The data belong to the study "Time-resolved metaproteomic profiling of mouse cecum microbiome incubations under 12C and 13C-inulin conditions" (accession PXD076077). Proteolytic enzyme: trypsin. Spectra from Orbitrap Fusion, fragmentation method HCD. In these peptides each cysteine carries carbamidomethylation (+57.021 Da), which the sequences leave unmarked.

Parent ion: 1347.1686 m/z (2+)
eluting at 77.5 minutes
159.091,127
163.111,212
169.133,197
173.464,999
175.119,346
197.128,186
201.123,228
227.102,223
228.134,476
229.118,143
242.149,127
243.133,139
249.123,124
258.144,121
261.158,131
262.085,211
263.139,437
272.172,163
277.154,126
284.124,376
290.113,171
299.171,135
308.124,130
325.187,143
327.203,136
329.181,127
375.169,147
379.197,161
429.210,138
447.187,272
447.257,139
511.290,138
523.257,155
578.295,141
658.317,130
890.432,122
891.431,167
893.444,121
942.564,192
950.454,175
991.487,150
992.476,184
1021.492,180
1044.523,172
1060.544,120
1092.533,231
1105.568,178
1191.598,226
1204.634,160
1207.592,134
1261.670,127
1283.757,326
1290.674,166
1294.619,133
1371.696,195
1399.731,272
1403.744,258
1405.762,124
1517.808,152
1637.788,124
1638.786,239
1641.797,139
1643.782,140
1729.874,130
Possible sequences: {"NM(ox)ITGAAQMDGAILVVAATDGVMAQTK": 0.90}
Modified residues: oxidation on M2
Calculated monoisotopic mass: 2692.3234 Da
Precursor error: -0.3 ppm
Intensity explained: 15%
Bond coverage: 10 of 26
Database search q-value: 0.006
Residues whose order the peaks leave open: N1-M2, T4-I13, T19-V22, A24-K27
What each peak is: 262.085 = b2, 375.169 = b3, 447.257 = y4, 578.295 = y5, 950.454 = y9, 1021.492 = y10, 1092.533 = y11, 1191.598 = y12, 1290.674 = y13, 1403.744 = y14